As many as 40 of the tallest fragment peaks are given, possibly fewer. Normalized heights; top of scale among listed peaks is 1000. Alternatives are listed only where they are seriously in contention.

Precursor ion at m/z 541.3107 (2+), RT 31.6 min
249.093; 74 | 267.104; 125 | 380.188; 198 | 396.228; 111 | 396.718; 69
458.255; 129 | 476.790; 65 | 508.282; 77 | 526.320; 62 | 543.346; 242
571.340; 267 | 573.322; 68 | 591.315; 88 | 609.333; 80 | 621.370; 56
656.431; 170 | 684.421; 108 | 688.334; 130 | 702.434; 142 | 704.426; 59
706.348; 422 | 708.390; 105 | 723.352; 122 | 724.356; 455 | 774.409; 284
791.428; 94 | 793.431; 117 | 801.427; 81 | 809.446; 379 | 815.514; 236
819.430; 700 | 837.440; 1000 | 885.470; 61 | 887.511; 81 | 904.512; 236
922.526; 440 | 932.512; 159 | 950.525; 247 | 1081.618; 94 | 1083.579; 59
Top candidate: EHLKTDLLL
Match confidence: 99%
Close rivals: nothing close
PTMs: none
Share of listed intensity explained: 68%
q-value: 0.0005
Protein: Myosin-9 (MYH9, P35579)
Species: Homo sapiens
Annotation:
702.434	y6
815.514	y7
476.790	y8^2+
267.104	b2
380.188	b3
508.282	b4
609.333	b5
724.356	b6
837.440	b7
950.525	b8
684.421	y6-H2O
249.093	b2-H2O
591.315	b5-H2O
706.348	b6-H2O
819.430	b7-H2O
932.512	b8-H2O
809.446	a7
922.526	a8
1081.618	precursor
458.255	internal-LKTD

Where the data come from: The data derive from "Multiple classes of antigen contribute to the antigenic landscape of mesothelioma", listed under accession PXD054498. The sample was prepared from Homo sapiens. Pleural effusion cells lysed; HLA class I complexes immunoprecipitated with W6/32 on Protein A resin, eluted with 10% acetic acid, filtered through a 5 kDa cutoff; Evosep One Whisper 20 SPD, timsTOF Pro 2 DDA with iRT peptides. Sample details: material: pleural effusion cells; clinical group: epithelioid malignant pleural mesothelioma; extract: HLA class I peptides (W6/32 immunoprecipitation). The peptides were analyzed without enzymatic digestion. Spectrometer: Bruker Daltonics timsTOF series.